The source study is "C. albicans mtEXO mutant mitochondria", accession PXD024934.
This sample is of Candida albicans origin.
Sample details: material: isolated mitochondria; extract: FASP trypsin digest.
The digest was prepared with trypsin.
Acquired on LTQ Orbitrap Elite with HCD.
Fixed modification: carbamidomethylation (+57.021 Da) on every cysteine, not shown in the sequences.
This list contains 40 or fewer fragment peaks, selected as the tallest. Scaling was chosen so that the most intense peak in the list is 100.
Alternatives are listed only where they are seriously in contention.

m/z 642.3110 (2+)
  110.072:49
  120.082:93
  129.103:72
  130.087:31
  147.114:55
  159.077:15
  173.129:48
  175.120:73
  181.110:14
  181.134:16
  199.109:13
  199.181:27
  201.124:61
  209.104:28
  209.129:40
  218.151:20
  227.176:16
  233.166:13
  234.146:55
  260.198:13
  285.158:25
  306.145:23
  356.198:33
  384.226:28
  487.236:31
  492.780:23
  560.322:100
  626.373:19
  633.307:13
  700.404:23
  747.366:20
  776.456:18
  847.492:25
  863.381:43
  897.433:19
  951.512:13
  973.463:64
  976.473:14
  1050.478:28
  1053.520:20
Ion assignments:
y1 +K 147.114
y2 +S 234.146
y8 897.433
y10 +GV 1053.520
b10 1050.478
y1-H2O 129.103
y1-NH3 130.087
parent-H2O²⁺ 633.307
Sequence: ETGVINLEGDSK + a sodium ion in place of a proton (+21.982 Da) (site open)
ID confidence: tentative
Other candidates: VDTADQEYKSK - speculative